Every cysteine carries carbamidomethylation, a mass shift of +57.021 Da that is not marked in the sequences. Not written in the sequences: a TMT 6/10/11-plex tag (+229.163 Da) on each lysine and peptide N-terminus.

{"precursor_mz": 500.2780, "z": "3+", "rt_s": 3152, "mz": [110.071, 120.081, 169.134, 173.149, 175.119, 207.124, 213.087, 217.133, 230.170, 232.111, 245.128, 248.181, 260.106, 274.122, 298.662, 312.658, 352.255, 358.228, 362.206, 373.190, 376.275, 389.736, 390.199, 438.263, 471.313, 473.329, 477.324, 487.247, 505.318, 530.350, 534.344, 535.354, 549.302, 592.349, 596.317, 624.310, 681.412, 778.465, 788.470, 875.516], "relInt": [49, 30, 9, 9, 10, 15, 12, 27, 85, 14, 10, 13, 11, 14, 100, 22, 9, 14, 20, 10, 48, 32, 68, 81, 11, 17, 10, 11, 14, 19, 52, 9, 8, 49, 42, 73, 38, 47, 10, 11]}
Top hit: CPHPPFGTK (99%)
Mods: only the fixed ones
Formula: C63[13C]8H109N15[15N]2O16S
Monoisotopic mass: 1497.8168 Da
Precursor mass error: -3.1 ppm
Explained intensity: 66%
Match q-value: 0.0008
Observed mass: 1497.812 Da
Residues the ladder does not order: P2-H3
Identified fragments:
- 376.28: y1+
- 477.32: y2+
- 534.34: y3+
- 681.41: y4+
- 778.47: y5+
- 389.74: y5++
- 875.52: y6+
- 438.26: y6++
- 390.20: b1+
- 624.31: b3+
- 312.66: b3++
- 362.21: a1+
- 596.32: a3+
- 217.13: internal PF-CO
- 245.13: internal PF
- 110.07: imm H
- 120.08: imm F
- 230.17: tag ion

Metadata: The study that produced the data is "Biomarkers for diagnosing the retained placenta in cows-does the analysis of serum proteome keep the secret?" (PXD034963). The specimen is from Bos taurus. The sample: material: serum; time: 12-24 h after calving; mixed groups: retained placenta and physiologic puerperium samples plus pooled internal standard. enzyme=trypsin. Instrument for these spectra: Q Exactive.